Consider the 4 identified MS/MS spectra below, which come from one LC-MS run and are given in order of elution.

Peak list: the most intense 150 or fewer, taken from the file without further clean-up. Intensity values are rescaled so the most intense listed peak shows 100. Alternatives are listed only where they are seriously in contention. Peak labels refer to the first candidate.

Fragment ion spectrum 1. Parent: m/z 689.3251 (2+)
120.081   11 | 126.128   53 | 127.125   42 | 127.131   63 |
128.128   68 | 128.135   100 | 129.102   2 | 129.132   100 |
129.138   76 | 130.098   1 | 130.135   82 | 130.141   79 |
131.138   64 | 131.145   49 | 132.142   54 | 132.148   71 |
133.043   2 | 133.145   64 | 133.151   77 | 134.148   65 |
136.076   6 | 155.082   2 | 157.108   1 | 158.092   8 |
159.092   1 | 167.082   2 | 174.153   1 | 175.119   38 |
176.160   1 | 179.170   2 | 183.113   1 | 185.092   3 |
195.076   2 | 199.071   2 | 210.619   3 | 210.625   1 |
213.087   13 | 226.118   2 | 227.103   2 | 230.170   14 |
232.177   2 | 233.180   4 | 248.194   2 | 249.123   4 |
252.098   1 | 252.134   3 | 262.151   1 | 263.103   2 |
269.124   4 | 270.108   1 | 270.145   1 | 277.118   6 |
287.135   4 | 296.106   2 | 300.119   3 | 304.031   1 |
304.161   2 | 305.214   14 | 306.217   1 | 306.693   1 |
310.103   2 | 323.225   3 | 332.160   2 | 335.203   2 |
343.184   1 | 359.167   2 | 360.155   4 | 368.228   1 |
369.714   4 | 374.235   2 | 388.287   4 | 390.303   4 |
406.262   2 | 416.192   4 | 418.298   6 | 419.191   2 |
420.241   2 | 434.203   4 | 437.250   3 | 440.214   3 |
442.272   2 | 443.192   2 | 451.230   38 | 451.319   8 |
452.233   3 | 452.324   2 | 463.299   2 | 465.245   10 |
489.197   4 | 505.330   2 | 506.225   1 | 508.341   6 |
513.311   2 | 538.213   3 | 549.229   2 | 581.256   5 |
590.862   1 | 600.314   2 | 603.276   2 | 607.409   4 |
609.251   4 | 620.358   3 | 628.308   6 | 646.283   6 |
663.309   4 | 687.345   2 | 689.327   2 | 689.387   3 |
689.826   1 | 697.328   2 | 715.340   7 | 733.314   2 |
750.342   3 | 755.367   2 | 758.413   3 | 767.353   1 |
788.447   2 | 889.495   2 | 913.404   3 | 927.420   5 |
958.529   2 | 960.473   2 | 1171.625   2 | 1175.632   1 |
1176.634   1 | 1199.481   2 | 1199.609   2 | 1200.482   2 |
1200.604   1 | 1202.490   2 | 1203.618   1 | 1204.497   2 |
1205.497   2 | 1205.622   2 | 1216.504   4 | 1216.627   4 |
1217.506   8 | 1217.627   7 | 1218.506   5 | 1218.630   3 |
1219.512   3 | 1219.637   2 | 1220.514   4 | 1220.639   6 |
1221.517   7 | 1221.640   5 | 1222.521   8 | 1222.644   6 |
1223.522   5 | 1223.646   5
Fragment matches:
- y1 +R, 175.119
- y2 +E, 304.161
- y3 +F, 451.230
- y5 +PD, 663.309
- y5++, 332.160
- y6 +S, 750.342
- y7 +Y, 913.404
- b1 +(tmtpro)-C(cam), 465.245
- b2 +Y, 628.308
- b3 +S, 715.340
- b5 +PD, 927.420
- y1-H2O, 157.108
- y1-NH3, 158.092
- y2-NH3, 287.135
- y3-NH3, 434.203
- y4-NH3, 549.229
- y5-NH3, 646.283
- y6-NH3, 733.314
- b3-H2O, 697.328
- a1, 437.250
- a2, 600.314
- a3, 687.345
- prec++, 689.327
- int(SPD), 300.119
- int(PDF), 360.155
- int(PDFE), 489.197
- immonium F, 120.081
- immonium C(cam), 133.043
- immonium Y, 136.076
- intact tag, 305.214
- reporter, 126.128
- reporter, 127.125
- reporter, 127.131
- reporter, 128.128
- reporter, 128.135
- reporter, 129.132
- reporter, 129.138
- reporter, 130.135
- reporter, 130.141
- reporter, 131.138
- reporter, 131.145
- reporter, 132.142
- reporter, 132.148
- reporter, 133.145
- reporter, 133.151
- reporter, 134.148
- intact tag isotope, 306.217
- y3 isotope, 452.233
- prec++ isotope, 689.826
Candidate sequences:
1. (tmtpro)-C(cam)YSPDFER [near certain, 99%]
Modifications: a TMTpro tag on the N-terminus and carbamidomethylation on C1
Chemical formula: C54[13C]7H89N13[15N]2O19S
Backbone bonds with an ion: 6 of 7
Cleavage: one end was not made by the enzyme

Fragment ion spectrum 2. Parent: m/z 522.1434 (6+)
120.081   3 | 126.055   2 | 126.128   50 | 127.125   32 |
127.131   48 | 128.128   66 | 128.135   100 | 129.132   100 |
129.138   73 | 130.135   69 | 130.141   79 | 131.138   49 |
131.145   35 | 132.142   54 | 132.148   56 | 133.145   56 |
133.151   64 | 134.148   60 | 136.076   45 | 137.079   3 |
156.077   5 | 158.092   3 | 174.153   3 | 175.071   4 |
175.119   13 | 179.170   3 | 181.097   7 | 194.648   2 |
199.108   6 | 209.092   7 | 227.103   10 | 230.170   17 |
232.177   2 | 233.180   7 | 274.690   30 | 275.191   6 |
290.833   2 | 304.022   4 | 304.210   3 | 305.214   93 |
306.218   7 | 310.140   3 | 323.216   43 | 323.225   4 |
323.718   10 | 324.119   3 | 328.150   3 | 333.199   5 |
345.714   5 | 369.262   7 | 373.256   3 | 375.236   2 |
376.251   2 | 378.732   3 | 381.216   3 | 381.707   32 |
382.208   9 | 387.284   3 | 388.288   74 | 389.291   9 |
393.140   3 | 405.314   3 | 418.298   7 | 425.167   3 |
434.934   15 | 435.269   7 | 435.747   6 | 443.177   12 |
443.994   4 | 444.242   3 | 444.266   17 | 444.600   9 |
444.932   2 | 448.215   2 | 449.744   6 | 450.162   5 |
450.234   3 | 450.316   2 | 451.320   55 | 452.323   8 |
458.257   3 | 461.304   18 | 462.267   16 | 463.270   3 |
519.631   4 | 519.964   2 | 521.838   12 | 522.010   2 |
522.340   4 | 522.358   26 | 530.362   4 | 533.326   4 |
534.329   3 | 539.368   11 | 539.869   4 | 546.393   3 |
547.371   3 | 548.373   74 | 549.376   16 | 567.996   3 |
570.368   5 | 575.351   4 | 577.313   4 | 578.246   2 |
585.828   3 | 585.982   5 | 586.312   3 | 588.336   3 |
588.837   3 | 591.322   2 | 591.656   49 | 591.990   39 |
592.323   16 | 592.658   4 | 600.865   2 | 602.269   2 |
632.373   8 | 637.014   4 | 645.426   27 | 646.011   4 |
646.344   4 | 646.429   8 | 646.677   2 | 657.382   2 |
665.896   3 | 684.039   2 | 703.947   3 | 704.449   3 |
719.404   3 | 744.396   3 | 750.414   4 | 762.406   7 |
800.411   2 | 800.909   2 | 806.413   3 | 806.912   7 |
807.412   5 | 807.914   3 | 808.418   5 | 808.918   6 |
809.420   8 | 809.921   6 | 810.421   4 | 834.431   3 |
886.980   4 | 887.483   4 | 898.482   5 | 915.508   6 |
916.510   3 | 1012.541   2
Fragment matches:
- y1 +K(tmtpro), 451.320
- y2 +P, 548.373
- y2++, 274.690
- y3 +P, 645.426
- y3++, 323.216
- y4++ +K(tmtpro), 539.368
- b4++, 381.216
- b5 +H, 898.482
- b5++, 449.744
- b6++ +K(tmtpro), 665.896
- b6+++, 444.266
- b8+++ +PE, 519.631
- b10++ +TD, 886.980
- b10+++, 591.656
- b11+++ +Y, 646.011
- y2-H2O, 530.362
- b4-NH3, 744.396
- b6-NH3++, 657.382
- int(PE-CO), 199.108
- int(PE-H2O), 209.092
- int(PE), 227.103
- int(PET-H2O), 310.140
- int(PET), 328.150
- int(PETD), 443.177
- int(LK(tmtpro)), 546.393
- int(HK(tmtpro)), 570.368
- immonium Y, 136.076
- intact tag, 305.214
- reporter, 126.128
- reporter, 127.125
- reporter, 127.131
- reporter, 128.128
- reporter, 128.135
- reporter, 129.132
- reporter, 129.138
- reporter, 130.135
- reporter, 130.141
- reporter, 131.138
- reporter, 131.145
- reporter, 132.142
- reporter, 132.148
- reporter, 133.145
- reporter, 133.151
- reporter, 134.148
- immonium Y isotope, 137.079
- y2++ isotope, 275.191
- intact tag isotope, 306.218
- y3++ isotope, 323.718
- b6+++ isotope, 444.600
- b6+++ 2nd isotope, 444.932
- y1 isotope, 452.323
- b8+++ isotope, 519.964
- y4++ isotope, 539.869
- y2 isotope, 549.376
- b10+++ isotope, 591.990
- b10+++ 2nd isotope, 592.323
- b10+++ 3rd isotope, 592.658
- b11+++ isotope, 646.344
- y3 isotope, 646.429
- b11+++ 2nd isotope, 646.677
- b10++ isotope, 887.483
Candidate sequences:
1. (tmtpro)-REGNHK(tmtpro)PETDYLK(tmtpro)PPK(tmtpro) isolated at M+2 [near certain, 99%]
Modifications: a TMTpro tag on the N-terminus, a TMTpro tag on K6, a TMTpro tag on K13 and a TMTpro tag on K16
Chemical formula: C116[13C]28H233N29[15N]8O38
Backbone bonds with an ion: 10 of 15

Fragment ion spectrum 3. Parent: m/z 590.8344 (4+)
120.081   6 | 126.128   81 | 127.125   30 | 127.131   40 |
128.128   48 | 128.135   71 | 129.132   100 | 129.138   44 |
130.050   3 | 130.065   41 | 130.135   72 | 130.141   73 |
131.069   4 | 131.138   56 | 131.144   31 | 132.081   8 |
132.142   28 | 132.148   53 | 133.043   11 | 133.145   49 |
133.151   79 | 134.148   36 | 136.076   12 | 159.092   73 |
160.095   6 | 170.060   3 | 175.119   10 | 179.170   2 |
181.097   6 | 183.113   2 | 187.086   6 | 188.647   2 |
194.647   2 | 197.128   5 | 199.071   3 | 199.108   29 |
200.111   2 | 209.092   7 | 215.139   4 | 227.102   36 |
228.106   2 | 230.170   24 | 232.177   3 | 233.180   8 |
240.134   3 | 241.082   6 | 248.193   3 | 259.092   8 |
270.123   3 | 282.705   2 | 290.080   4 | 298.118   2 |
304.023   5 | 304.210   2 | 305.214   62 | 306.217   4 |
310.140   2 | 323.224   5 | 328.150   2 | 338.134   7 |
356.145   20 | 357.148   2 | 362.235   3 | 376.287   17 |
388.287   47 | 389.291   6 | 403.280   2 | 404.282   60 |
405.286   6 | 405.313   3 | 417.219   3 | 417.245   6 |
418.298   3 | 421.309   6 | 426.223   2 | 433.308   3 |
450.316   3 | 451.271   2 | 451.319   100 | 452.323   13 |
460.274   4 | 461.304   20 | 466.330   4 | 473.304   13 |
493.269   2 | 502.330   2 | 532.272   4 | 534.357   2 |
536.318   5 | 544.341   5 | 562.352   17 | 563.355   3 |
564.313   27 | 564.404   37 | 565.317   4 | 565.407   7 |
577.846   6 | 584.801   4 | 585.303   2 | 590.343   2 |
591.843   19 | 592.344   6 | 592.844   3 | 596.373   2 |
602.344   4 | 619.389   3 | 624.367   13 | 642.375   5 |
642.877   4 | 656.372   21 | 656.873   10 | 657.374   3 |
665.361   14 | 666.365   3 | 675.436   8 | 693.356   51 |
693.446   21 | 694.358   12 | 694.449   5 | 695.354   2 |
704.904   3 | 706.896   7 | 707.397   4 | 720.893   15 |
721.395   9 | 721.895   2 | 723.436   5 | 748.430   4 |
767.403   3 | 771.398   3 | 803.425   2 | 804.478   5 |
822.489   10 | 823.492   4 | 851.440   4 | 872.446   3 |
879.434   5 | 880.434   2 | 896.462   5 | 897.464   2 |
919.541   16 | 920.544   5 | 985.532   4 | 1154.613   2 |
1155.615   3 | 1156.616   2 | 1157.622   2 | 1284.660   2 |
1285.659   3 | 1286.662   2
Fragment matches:
- y1 +K(tmtpro), 451.319
- y2 +L, 564.404
- y2++, 282.705
- y3 +E, 693.446
- y4 +E, 822.489
- y5 +P, 919.541
- y5++, 460.274
- b1 +(tmtpro)-V, 404.282
- b2 +C(cam), 564.313
- b3 +E, 693.356
- b4 +W, 879.434
- b5++ +K(tmtpro), 656.372
- b6++ +E, 720.893
- y1-H2O, 433.308
- y3-H2O, 675.436
- y4-H2O, 804.478
- y5-H2O++, 451.271
- a1, 376.287
- a2, 536.318
- a3, 665.361
- a4, 851.440
- int(EP-CO), 199.108
- int(EP-H2O), 209.092
- int(EP), 227.102
- int(EE-H2O), 241.082
- int(EE), 259.092
- int(C(cam)E), 290.080
- int(EPE-H2O), 338.134
- int(EPE), 356.145
- int(K(tmtpro)E-CO), 534.357
- int(K(tmtpro)E-H2O), 544.341
- int(K(tmtpro)E), 562.352
- int(WK(tmtpro)), 619.389
- int(EWK(tmtpro)), 748.430
- immonium C(cam), 133.043
- immonium W, 159.092
- intact tag, 305.214
- reporter, 126.128
- reporter, 127.125
- reporter, 127.131
- reporter, 128.128
- reporter, 128.135
- reporter, 129.132
- reporter, 129.138
- reporter, 130.135
- reporter, 130.141
- reporter, 131.138
- reporter, 131.144
- reporter, 132.142
- reporter, 132.148
- reporter, 133.145
- reporter, 133.151
- reporter, 134.148
- immonium W isotope, 160.095
- int(EP-CO) isotope, 200.111
- int(EP) isotope, 228.106
- intact tag isotope, 306.217
- int(EPE) isotope, 357.148
- b1 isotope, 405.286
- y1 isotope, 452.323
- int(K(tmtpro)E) isotope, 563.355
- b2 isotope, 565.317
- y2 isotope, 565.407
- b5++ isotope, 656.873
- b5++ 2nd isotope, 657.374
- a3 isotope, 666.365
- b3 isotope, 694.358
- y3 isotope, 694.449
- b6++ isotope, 721.395
- b6++ 2nd isotope, 721.895
- y4 isotope, 823.492
- b4 isotope, 880.434
- y5 isotope, 920.544
Candidate sequences:
1. (tmtpro)-VC(cam)EWK(tmtpro)EPEELK(tmtpro) isolated at M+1 [near certain, 99%]
Modifications: a TMTpro tag on the N-terminus, carbamidomethylation on C2, a TMTpro tag on K5 and a TMTpro tag on K11
Chemical formula: C88[13C]21H174N18[15N]6O30S
Backbone bonds with an ion: 10 of 10

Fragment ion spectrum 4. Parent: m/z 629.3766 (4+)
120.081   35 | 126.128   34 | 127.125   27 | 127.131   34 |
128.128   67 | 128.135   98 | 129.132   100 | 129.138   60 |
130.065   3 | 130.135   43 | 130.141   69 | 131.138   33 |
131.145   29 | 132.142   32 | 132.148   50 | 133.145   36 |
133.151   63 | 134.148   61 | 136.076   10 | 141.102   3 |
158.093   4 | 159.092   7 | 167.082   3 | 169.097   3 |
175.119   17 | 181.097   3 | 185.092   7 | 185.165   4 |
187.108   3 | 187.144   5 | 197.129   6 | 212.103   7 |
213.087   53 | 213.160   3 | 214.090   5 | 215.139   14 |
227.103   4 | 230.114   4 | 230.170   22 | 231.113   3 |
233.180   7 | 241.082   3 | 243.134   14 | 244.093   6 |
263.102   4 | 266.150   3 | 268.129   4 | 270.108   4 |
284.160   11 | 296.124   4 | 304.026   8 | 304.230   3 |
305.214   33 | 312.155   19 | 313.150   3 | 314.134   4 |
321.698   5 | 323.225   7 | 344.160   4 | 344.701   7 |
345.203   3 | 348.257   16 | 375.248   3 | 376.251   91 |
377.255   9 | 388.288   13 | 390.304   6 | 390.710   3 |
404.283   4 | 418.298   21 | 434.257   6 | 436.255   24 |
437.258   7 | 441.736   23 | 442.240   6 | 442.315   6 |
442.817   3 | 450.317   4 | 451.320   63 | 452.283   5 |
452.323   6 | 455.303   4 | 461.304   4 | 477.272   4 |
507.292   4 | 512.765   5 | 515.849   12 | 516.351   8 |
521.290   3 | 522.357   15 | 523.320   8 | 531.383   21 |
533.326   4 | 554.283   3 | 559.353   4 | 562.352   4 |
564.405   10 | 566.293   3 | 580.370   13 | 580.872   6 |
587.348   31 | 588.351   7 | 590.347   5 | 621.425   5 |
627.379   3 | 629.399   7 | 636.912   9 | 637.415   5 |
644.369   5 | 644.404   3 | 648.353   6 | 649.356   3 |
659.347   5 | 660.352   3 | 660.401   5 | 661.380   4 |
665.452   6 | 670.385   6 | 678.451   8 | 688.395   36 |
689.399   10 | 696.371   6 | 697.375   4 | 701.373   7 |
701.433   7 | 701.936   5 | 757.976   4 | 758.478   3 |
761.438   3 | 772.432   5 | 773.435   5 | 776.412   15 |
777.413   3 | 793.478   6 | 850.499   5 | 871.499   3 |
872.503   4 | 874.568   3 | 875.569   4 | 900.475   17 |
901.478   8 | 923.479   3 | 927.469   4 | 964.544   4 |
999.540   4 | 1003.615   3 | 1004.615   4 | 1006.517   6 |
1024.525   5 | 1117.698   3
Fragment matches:
- y1 +K(tmtpro), 451.320
- y2++ +K(tmtpro), 442.315
- y3++ +F, 515.849
- y4++ +E, 580.370
- y5++ +I, 636.912
- y6++ +E, 701.433
- y7++ +L, 757.976
- b1 +(tmtpro)-A, 376.251
- b3 +PN, 587.348
- b4 +T, 688.395
- b6 +PD, 900.475
- b7 +V, 999.540
- b4-H2O, 670.385
- a1, 348.257
- a3, 559.353
- a4, 660.401
- int(TPD-H2O), 296.124
- int(PDV), 312.155
- int(PNT), 313.150
- int(TPD), 314.134
- int(PDVLE), 554.283
- immonium F, 120.081
- intact tag, 305.214
- reporter, 126.128
- reporter, 127.125
- reporter, 127.131
- reporter, 128.128
- reporter, 128.135
- reporter, 129.132
- reporter, 129.138
- reporter, 130.135
- reporter, 130.141
- reporter, 131.138
- reporter, 131.145
- reporter, 132.142
- reporter, 132.148
- reporter, 133.145
- reporter, 133.151
- reporter, 134.148
- b1 isotope, 377.255
- y2++ isotope, 442.817
- y1 isotope, 452.323
- y3++ isotope, 516.351
- y4++ isotope, 580.872
- b3 isotope, 588.351
- y5++ isotope, 637.415
- b4 isotope, 689.399
- y6++ isotope, 701.936
- y7++ isotope, 758.478
- b6 isotope, 901.478
Candidate sequences:
1. (tmtpro)-APNTPDVLEIEFK(tmtpro)K(tmtpro) isolated at M+1 [near certain, 99%]
Modifications: a TMTpro tag on the N-terminus, a TMTpro tag on K13 and a TMTpro tag on K14
Chemical formula: C97[13C]21H192N20[15N]6O32
Backbone bonds with an ion: 11 of 13

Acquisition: Material from Rattus norvegicus was analysed. The sample: strain: Wistar (RjHan:WI), male; material: liver; fraction: 2. The proteins had been digested by trypsin. MS instrument: Q Exactive HF | fragmentation: HCD.